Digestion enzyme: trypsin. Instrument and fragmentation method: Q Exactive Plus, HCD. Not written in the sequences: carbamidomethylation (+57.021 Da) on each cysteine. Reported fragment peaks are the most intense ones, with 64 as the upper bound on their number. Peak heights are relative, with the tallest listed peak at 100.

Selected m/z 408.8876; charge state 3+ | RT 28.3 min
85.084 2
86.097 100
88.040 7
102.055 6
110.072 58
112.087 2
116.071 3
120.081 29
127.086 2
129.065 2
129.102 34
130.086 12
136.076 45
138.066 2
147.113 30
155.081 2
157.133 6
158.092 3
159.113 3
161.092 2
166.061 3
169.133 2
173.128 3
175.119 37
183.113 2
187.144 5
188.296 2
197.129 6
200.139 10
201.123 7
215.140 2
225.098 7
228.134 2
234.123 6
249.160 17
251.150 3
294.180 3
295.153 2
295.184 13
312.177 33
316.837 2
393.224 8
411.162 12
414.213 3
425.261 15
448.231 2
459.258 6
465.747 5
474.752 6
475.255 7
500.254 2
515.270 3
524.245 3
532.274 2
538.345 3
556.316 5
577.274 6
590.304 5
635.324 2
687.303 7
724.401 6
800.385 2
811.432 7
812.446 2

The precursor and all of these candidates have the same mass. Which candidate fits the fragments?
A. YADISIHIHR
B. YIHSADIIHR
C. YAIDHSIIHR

Candidate B. The b and y ion matches total 4 for A, 10 for B and 6 for C.

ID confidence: very high
Ion assignments:
  86.097 imm L/I
  88.040 imm D
  110.072 imm H
  112.087 imm R-NH3
  136.076 imm Y
  158.092 y1-NH3
  175.119 y1
  225.098 int(HS)
  249.160 a2
  251.150 int(IH)
  295.153 y2-NH3
  312.177 y2
  316.837 y8³⁺
  411.162 int(HSAD)
  414.213 b3
  425.261 y3
  448.231 b8-H2O²⁺
  465.747 y8-H2O²⁺
  474.752 y8²⁺
  475.255 y8²⁺ isotope
  538.345 y4
  687.303 b6
  724.401 y6
  800.385 b7
  811.432 y7